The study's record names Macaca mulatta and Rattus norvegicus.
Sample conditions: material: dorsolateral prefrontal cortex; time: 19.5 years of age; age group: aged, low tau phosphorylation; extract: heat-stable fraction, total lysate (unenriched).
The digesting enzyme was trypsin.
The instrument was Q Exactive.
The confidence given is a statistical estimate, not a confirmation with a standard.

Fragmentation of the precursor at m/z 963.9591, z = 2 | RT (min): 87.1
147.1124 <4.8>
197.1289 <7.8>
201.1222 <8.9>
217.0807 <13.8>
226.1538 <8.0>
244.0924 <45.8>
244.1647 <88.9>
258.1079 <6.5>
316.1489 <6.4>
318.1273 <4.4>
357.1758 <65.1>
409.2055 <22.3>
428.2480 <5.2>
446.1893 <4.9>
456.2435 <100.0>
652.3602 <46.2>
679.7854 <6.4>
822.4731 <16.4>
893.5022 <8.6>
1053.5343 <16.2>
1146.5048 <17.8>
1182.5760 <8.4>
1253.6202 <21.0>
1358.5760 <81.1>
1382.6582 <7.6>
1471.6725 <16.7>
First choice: VTDTQEAEC(cam)AGLPVPDPK - secure
Modified residues: carbamidomethylation on C9
Molecular formula: C81H131N21O31S
Monoisotopic mass: 1925.9041 Da
Explained intensity: 65%
Cleavages seen: 12 of 17
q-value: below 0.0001
From protein: Tetratricopeptide repeat protein 1 (TTC1, A0A1D5QJN7)
Position in protein: 20-37
Precursor neutral mass: 1925.904 Da
Residues whose order the peaks leave open: V1-T2, T4-Q5, G11-L12, P13-V14, P15-D16
Annotated peaks: 147.11 -> y(1), 197.13 -> internal-PV, 201.12 -> b(2), 217.08 -> internal-TD, 226.15 -> y(2)-H2O, 244.16 -> y(2), 258.11 -> internal-QE, 316.15 -> b(3), 318.13 -> internal-TDT, 409.21 -> internal-PVPD, 446.19 -> internal-TDTQ, 456.24 -> y(4), 652.36 -> y(6), 822.47 -> y(8), 893.50 -> y(9), 1053.53 -> y(10), 1182.58 -> y(11), 1253.62 -> y(12), 1382.66 -> y(13), 1471.67 -> b(14)